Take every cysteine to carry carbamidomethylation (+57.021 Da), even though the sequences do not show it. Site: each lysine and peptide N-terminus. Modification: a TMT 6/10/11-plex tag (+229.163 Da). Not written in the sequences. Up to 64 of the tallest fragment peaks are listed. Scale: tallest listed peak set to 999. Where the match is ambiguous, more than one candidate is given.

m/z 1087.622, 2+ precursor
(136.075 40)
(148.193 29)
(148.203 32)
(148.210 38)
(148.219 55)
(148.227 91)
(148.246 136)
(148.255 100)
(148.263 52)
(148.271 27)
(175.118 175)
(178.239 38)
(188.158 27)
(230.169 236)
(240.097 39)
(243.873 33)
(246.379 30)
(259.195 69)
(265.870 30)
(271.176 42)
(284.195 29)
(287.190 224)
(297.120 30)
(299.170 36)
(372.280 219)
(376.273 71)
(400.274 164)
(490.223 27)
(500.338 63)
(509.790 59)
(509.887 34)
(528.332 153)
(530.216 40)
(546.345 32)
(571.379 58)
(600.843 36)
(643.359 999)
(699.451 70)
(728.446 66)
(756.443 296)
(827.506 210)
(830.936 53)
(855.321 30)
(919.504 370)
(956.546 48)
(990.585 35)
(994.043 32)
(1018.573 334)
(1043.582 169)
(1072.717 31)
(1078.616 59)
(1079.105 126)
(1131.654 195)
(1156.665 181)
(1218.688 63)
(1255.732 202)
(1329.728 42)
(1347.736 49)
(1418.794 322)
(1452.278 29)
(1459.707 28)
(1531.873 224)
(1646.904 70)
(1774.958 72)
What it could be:
1. GIQDIYVLSEQQGLLLR: 99%
Modified residues: only the fixed ones; Molecular formula: C95[13C]4H165N24[15N]O29; Calculated mass: 2173.2310 Da; Intensity explained: 81%; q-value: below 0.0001; Measured neutral mass: 2173.229 Da; Stretches of unproven order: Q12-L16
Matched peaks: imm Y 136.08; y1 175.12; intact tag 230.17; a1 259.20; y2-NH3 271.18; int. GLL 284.20; b1 287.19; int. QGL 299.17; a2 372.28; b2 400.27; a3 500.34; b3 528.33; b4 643.36; y6 699.45; a5 728.45; b5 756.44; y7 827.51; b6 919.50; y8 956.55; a7 990.59; b7 1018.57; y9 1043.58; prec-H2O++ 1078.62; prec-NH3++ 1079.11; b8 1131.65; y10 1156.67; b9 1218.69; y11 1255.73; b10-H2O 1329.73; b10 1347.74; y12 1418.79; y13 1531.87; y14 1646.90; y15 1774.96

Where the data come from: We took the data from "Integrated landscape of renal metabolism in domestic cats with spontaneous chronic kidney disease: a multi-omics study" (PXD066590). Source organism: Felis catus. The study profiles metabolic reprogramming in the kidneys of domestic cats with spontaneous chronic kidney disease, comparing healthy controls, early-stage (IRIS 1/2) and late-stage (IRIS 3/4) CKD. Renal cortex and medulla proteomes were measured with TMT 6-plex multiplexing, with pooled reference channels in every set, alongside serum metabolomics and tissue RNA-seq. Recorded for this sample: material: kidney cortex. Proteins were cut into peptides with trypsin. What were the spectra measured on? Orbitrap Fusion Lumos.